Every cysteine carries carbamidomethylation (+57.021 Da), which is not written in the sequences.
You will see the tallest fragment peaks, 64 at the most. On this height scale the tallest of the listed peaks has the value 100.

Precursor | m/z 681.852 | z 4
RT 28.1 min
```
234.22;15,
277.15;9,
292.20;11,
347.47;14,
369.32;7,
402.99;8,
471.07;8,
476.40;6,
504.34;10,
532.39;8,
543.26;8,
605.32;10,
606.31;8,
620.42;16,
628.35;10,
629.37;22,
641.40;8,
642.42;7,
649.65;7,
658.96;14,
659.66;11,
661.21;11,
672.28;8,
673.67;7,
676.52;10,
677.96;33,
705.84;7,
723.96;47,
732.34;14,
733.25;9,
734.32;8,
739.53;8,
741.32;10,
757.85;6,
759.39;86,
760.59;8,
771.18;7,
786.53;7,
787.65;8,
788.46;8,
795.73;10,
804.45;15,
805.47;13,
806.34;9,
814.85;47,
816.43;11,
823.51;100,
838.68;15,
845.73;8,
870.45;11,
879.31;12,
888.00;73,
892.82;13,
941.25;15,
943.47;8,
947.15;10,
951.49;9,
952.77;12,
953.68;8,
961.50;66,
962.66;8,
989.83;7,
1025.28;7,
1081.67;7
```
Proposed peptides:
1) YKVLTAQFEQAEERADIAENALSK: 0.99
PTMs: none | Chemical formula: C119H190N32O41 | Theoretical neutral mass: 2723.3766 Da | Backbone bonds with an ion: 13 of 23 | Source protein: Myosin-3 (myo-3, P12844) | Residues: 1909-1932
Fragment annotation:
804.45: b7
838.68: b14-H2O^2
234.22: y2
658.96: y12^2
347.47: y3
732.34: y7
661.21: y6
292.20: b2
676.52: b6
741.32: y20^3
605.32: b5
504.34: b4
951.49: b8
845.73: y8
943.47: y9-NH3
532.39: y5
402.99: b7^2
786.53: b7-H2O
1025.28: y18^2

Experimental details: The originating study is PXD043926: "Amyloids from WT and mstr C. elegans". Biological source: Caenorhabditis elegans. Sample details: strain: N2; genotype: wild type; material: whole worms; time: young adult; extract: amyloid enrichment (water-recovered, NaCl-precipitated insoluble fraction). The proteins were cleaved with trypsin. Fragmentation: HCD; instrument: Orbitrap Fusion Lumos. Fragment masses are of low resolution, good to about 0.5 m/z.